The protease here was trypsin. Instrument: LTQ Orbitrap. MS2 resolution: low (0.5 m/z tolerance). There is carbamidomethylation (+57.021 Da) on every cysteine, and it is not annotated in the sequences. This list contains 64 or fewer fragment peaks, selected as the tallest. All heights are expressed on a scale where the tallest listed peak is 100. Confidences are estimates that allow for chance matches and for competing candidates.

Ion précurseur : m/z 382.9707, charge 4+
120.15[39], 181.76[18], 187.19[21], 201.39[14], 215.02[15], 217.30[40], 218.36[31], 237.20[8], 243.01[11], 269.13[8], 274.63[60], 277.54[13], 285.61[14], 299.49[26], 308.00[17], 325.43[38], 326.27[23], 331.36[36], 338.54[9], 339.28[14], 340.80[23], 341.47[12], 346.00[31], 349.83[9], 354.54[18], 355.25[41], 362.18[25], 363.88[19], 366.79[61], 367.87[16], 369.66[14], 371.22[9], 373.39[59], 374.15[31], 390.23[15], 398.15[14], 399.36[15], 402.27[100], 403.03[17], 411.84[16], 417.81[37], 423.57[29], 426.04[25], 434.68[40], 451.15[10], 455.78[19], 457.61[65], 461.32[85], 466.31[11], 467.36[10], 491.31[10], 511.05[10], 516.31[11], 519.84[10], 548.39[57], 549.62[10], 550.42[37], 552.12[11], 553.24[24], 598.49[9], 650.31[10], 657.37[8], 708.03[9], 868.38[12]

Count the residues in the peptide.
14 residues in total.

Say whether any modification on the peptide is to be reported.
No, none to report.

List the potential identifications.
FLHLSQAALGESKK, 0.99

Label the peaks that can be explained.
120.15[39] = imm. F, 181.76[18] = y(3)²⁺, 187.19[21] = ?, 201.39[14] = ?, 215.02[15] = ?, 217.30[40] = ?, 218.36[31] = ?, 237.20[8] = ?, 243.01[11] = ?, 269.13[8] = ?, 274.63[60] = y(5)²⁺, 277.54[13] = ?, 285.61[14] = ?, 299.49[26] = ?, 308.00[17] = ?, 325.43[38] = ?, 326.27[23] = ?, 331.36[36] = y(6)²⁺, 338.54[9] = ?, 339.28[14] = ?, 340.80[23] = ?, 341.47[12] = ?, 346.00[31] = ?, 349.83[9] = ?, 354.54[18] = ?, 355.25[41] = ?, 362.18[25] = y(3), 363.88[19] = b(6)²⁺, 366.79[61] = y(7)²⁺, 367.87[16] = ?, 369.66[14] = ?, 371.22[9] = ?, 373.39[59] = ?, 374.15[31] = ?, 390.23[15] = ?, 398.15[14] = b(3), 399.36[15] = b(7)²⁺, 402.27[100] = y(8)²⁺, 403.03[17] = ?, 411.84[16] = ?, 417.81[37] = ?, 423.57[29] = ?, 426.04[25] = ?, 434.68[40] = b(8)²⁺, 451.15[10] = ?, 455.78[19] = ?, 457.61[65] = ?, 461.32[85] = y(13)³⁺, 466.31[11] = y(9)²⁺, 467.36[10] = ?, 491.31[10] = y(4), 511.05[10] = ?, 516.31[11] = ?, 519.84[10] = b(10)²⁺, 548.39[57] = y(5), 549.62[10] = ?, 550.42[37] = ?, 552.12[11] = ?, 553.24[24] = ?, 598.49[9] = b(5), 650.31[10] = ?, 657.37[8] = ?, 708.03[9] = ?, 868.38[12] = b(8)